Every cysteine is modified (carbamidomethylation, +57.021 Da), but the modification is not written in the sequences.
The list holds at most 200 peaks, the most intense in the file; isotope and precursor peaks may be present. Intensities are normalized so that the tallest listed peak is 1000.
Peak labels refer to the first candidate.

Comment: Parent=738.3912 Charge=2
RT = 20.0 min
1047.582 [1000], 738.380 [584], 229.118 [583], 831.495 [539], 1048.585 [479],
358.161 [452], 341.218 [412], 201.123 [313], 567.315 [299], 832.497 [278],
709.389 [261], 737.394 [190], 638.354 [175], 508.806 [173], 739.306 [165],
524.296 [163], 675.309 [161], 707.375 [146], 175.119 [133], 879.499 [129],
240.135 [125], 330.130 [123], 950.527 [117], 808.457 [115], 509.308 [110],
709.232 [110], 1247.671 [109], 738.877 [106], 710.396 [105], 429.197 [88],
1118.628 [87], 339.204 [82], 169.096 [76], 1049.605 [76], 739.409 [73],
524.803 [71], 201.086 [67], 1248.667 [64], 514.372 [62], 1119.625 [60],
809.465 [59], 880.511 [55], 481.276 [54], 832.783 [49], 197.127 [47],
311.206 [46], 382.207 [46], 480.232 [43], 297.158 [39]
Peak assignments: 341.218 is y3 | 567.315 is y5 | 638.354 is y6 | 709.389 is y7 | 808.457 is y8 | 879.499 is y9 | 950.527 is y10 | 1047.582 is y11 | 524.296 is y11²⁺ | 1118.628 is y12 | 1247.671 is y13 | 229.118 is b2 | 358.161 is b3 | 429.197 is b4 | 201.123 is a2 | 169.096 is internal AP | 201.086 is internal EA | 240.135 is internal APA | 330.130 is internal EEA | 339.204 is internal PAAV | 481.276 is internal PAAVAA | 524.803 is y11²⁺ iso1 | 710.396 is y7 iso1 | 809.465 is y8 iso1 | 1048.585 is y11 iso1 | 1119.625 is y12 iso1 | 1248.667 is y13 iso1
Matches:
  VEEAPAAVAAPEPPK (0.99)
Modified residues: none | Chemical formula: C66H106N16O22 | Theoretical neutral mass: 1474.7668 Da | Precursor mass error: +0.7 ppm | Share of listed intensity explained: 64% | Bond coverage: 10 of 14 | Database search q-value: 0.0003 | Order taken from the database: V1-E2, P11-E12, P13-K15

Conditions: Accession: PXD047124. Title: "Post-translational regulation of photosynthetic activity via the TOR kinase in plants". Species: Nicotiana benthamiana. Protease used: trypsin. Instrument used: Q Exactive. Fragmentation used: HCD.